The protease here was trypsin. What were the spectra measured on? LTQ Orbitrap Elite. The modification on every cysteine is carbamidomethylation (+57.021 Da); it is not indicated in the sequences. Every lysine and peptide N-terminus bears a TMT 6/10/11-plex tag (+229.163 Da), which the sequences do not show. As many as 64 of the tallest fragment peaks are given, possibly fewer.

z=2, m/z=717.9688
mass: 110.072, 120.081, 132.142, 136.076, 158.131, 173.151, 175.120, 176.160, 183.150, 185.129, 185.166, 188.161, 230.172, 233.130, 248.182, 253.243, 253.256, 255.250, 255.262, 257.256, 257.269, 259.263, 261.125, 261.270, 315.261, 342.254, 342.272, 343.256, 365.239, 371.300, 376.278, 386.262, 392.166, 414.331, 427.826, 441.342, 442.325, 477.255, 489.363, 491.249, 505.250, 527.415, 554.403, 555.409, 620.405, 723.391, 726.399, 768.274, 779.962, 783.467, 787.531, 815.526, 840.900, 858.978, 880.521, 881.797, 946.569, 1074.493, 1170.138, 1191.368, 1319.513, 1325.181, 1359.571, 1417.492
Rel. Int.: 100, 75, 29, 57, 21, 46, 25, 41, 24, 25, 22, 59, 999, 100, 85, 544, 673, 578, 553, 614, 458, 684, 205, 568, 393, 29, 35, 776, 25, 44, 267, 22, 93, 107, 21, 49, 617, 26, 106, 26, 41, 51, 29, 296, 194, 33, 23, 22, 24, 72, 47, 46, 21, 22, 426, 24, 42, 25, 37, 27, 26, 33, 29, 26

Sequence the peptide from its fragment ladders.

Converting the precursor at m/z 717.9688 (2+) to neutral mass gives 1433.923 Da.

From the C-terminus, the y series, with water plus one proton (19.018) as its origin:
y1 376.278: +357.260 = K(+229.16)
y2 489.363: +113.085 = L/I
y3 620.405: +131.042 = M
y4 783.467: +163.062 = Y
y5 880.521: +97.054 = P
Last y -> MH+ (whole peptide): 554.41 = unidentified residues

b series, N-terminal end first, starting from the mass of a proton (1.007):
b1 343.256: +342.249 = L/I with the terminal +229.16
b2 442.325: +99.069 = V
b3 555.409: +113.084 = L/I
b5 815.526: +260.117 = perhaps L/I + M(+15.99), or P + Y (order unknown)
b6 946.569: +131.043 = M
Gap from the last b ion to MH+ - H2O: 470.35 = perhaps K(+229.16) + L/I (order unknown)

The peptide LVLPYMIK is the match, with a theoretical mass of 1433.909 Da. The mass differences alone cannot distinguish L from I.

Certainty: very high, 99%
Ions assigned: immonium Y = 136.076 | tag ion = 230.172 | a1 = 315.261 | b1 = 343.256 | y1 = 376.278 | int. PYM = 392.166 | a2 = 414.331 | b2 = 442.325 | y2 = 489.363 | int. LPYM = 505.250 | a3 = 527.415 | b3 = 555.409 | y3 = 620.405 | y4 = 783.467 | a5 = 787.531 | b5 = 815.526 | y5 = 880.521 | b6 = 946.569